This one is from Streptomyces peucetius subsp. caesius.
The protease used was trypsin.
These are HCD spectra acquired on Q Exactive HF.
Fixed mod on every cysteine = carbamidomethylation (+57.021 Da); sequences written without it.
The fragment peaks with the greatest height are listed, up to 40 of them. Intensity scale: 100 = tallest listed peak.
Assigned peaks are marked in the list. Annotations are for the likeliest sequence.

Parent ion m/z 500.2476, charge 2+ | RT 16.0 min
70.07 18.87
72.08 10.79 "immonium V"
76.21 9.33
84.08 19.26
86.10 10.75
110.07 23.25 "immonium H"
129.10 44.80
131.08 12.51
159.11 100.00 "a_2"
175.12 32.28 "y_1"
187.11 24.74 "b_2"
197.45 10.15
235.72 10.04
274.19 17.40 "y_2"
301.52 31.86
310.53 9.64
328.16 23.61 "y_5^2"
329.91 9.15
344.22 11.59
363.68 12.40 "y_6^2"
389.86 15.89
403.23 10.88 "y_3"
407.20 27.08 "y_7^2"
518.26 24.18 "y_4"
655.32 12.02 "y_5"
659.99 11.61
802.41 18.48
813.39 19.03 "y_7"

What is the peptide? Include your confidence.
SVSAHDEVR
Estimated confidence: 99%
Next best: none in contention